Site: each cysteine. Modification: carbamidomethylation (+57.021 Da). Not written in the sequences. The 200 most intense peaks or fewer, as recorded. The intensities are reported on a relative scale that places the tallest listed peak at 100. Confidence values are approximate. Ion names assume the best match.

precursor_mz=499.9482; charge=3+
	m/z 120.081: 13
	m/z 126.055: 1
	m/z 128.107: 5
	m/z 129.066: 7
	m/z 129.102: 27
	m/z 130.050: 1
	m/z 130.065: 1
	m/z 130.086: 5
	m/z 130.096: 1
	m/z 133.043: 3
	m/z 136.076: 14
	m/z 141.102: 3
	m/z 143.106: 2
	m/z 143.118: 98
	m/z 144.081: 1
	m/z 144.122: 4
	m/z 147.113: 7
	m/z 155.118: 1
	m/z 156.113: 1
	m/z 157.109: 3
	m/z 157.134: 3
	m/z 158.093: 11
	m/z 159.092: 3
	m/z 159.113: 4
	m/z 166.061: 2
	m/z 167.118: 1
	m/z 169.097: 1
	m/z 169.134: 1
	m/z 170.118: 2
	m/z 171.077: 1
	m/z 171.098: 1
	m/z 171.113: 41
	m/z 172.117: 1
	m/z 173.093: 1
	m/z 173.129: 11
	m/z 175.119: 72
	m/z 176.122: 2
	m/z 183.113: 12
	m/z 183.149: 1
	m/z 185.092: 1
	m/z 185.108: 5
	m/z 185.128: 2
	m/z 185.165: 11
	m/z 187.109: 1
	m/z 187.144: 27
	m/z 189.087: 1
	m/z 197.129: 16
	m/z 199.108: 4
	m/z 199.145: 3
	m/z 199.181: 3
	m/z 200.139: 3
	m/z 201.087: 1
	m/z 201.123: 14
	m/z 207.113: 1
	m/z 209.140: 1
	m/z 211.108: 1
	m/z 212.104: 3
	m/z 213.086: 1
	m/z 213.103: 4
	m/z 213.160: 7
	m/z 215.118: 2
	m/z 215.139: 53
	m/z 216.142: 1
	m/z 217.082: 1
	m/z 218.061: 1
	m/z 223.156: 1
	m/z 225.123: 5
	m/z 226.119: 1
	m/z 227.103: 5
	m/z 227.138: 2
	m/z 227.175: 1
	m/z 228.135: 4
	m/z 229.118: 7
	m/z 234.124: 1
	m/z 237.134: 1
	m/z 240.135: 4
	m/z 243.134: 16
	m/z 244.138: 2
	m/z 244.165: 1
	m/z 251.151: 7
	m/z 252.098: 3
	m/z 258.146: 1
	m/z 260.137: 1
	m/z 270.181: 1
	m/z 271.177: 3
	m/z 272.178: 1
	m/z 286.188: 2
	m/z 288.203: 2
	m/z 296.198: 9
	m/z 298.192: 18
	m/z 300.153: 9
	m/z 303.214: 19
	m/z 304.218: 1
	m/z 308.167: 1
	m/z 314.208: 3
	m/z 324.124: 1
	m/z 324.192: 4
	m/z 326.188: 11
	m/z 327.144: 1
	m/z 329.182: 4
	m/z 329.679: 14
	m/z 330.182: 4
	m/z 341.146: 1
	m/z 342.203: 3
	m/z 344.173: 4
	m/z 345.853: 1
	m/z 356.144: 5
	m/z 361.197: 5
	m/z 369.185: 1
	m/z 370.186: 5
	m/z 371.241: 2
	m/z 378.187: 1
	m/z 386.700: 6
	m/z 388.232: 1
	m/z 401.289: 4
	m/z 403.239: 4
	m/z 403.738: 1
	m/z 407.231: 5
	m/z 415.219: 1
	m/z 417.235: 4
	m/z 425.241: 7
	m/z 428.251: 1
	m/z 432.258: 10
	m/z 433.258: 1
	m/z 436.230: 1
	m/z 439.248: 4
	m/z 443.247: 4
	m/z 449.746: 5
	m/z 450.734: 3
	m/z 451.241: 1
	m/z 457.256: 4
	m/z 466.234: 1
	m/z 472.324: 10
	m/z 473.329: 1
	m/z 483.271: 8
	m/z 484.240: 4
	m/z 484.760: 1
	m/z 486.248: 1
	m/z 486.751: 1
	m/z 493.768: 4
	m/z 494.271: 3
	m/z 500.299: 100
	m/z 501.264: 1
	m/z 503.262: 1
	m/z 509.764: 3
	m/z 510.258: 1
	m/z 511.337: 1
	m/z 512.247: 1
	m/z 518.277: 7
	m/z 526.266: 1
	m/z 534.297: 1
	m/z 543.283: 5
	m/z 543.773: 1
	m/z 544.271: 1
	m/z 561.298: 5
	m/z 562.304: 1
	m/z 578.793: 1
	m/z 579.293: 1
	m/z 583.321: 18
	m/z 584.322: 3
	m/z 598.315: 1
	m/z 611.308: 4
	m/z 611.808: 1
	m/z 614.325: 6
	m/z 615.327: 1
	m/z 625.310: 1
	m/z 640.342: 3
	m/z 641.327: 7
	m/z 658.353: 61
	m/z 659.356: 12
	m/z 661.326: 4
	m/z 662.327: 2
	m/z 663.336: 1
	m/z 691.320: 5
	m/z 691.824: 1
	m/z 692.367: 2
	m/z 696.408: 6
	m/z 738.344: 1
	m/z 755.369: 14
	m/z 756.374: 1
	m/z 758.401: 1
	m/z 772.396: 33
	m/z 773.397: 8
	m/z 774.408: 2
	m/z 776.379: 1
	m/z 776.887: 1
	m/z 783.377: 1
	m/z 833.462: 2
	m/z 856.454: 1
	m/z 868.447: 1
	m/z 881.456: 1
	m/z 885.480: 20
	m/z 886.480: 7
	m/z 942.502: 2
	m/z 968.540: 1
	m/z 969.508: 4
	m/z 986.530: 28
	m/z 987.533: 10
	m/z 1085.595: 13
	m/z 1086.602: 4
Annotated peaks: 175.12 [y1 +R] | 303.21 [y2 +K] | 432.26 [y3 +E] | 561.30 [y4 +E] | 658.35 [y5 +P] | 329.68 [y5²⁺] | 772.40 [y6 +N] | 386.70 [y6²⁺] | 885.48 [y7 +L] | 443.25 [y7²⁺] | 986.53 [y8 +T] | 493.77 [y8²⁺] | 1085.60 [y9 +V] | 171.11 [b2 +AV] | 300.15 [b3 +E] | 157.11 [y1-H2O] | 158.09 [y1-NH3] | 286.19 [y2-NH3] | 543.28 [y4-H2O] | 640.34 [y5-H2O] | 641.33 [y5-NH3] | 755.37 [y6-NH3] | 378.19 [y6-NH3²⁺] | 868.45 [y7-NH3] | 969.51 [y8-NH3] | 484.76 [y8-H2O²⁺] | 534.30 [y9-H2O²⁺] | 143.12 [a2] | 173.13 [internal VT-CO] | 183.11 [internal VT-H2O] | 185.17 [internal IV-CO] | 187.14 [internal TL-CO] | 197.13 [internal TL-H2O] | 199.11 [internal PE-CO] | 200.14 [internal LN-CO] | 201.12 [internal VT] | 211.11 [internal VE-H2O] | 212.10 [internal NP] | 213.16 [internal IV] | 215.14 [internal TL] | 225.12 [internal EI-H2O] | 227.10 [internal PE] | 228.14 [internal LN] | 229.12 [internal VE] | 240.14 [internal EK-H2O] | 243.13 [internal EI] | 258.15 [internal EK] | 296.20 [internal IVT-H2O] | 314.21 [internal IVT] | 324.19 [internal VEI-H2O] | 329.18 [internal TLN] | 341.15 [internal NPE] | 342.20 [internal VEI] | 356.14 [internal PEE] | 428.25 [internal VTLN] | 484.24 [internal PEEK] | 144.12 [a2 iso1] | 172.12 [b2 iso1] | 176.12 [y1 iso1] | 216.14 [internal TL iso1] | 244.14 [internal EI iso1] | 304.22 [y2 iso1] | 330.18 [y5²⁺ iso1] | 433.26 [y3 iso1] | 494.27 [y8²⁺ iso1] | 562.30 [y4 iso1] | 659.36 [y5 iso1] | 756.37 [y6-NH3 iso1] | 773.40 [y6 iso1] | 886.48 [y7 iso1] | 987.53 [y8 iso1] | 1086.60 [y9 iso1]
Peptide: AVEIVTLNPEEKR - secure
PTMs: none
Calculated mass: 1496.8199 Da
Error: +1.9 ppm
Intensity explained: 62%
Backbone bonds with an ion: 11 of 12
Organism: Treponema denticola

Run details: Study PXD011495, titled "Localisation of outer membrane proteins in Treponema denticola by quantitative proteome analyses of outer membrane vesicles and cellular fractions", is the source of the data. The sample was sourced from Treponema denticola ATCC 35405. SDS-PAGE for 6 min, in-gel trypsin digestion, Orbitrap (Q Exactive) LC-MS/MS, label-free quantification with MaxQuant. Recorded for this sample: strain: ATCC 35405. The peptides come from proteins digested with trypsin. The spectra come from Q Exactive, and fragmentation was by HCD.